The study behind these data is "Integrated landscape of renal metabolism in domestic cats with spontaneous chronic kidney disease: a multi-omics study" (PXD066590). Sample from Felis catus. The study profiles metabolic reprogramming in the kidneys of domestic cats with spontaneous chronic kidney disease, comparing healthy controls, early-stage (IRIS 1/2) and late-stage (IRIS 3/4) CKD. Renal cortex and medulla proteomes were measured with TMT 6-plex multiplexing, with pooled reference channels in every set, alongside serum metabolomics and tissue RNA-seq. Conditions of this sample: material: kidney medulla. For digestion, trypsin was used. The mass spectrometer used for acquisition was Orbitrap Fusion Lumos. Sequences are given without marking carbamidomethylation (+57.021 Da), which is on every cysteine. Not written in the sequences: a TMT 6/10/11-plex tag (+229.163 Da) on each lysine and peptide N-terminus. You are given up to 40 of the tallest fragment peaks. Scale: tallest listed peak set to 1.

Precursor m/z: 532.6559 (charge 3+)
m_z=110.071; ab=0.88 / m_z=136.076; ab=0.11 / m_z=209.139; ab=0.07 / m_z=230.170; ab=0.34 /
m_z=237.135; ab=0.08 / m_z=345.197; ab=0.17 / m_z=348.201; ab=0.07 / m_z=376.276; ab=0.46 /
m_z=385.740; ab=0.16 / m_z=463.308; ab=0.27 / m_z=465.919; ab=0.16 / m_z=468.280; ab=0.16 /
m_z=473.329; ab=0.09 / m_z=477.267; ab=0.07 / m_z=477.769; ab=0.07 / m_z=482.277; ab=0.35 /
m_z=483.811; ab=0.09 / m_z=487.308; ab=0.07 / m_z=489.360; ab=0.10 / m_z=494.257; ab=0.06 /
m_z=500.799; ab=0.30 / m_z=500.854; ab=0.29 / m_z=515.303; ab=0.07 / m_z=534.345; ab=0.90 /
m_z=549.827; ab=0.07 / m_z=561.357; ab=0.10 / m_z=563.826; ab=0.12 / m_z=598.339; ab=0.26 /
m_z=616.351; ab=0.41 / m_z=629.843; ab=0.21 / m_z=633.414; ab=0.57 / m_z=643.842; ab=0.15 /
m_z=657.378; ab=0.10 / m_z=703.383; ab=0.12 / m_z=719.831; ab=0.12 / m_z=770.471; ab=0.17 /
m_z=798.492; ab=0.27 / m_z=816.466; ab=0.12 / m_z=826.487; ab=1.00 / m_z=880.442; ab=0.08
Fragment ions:
- y1 +K, 376.276
- y2 +S, 463.308
- y3 +A, 534.345
- y4 +V, 633.414
- y5 +H, 770.471
- y5++, 385.740
- b1 +N(deam), 345.197
- b3 +GI, 515.303
- b4 +T, 616.351
- b6 +PL, 826.487
- b7++ +H, 482.277
- b4-H2O, 598.339
- a3, 487.308
- a6, 798.492
- internal-HV-CO, 209.139
- internal-HV, 237.135
- internal-PLH, 348.201
- immonium H, 110.071
- tag ion, 230.170
Rank 1: N(deam)GITPLHVASK
Reliability: 99%
PTMs: deamidation on N1; Formula: C66[13C]8H124N16[15N]2O20; Calculated mass: 1594.9448 Da; Precursor mass error: +0.6 ppm; Backbone bonds with an ion: 8 of 10; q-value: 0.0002; Protein match: Ankyrin 2 (ANK2, A0ABI7Y0V4); Residues: 280-290; Taxon: Felis catus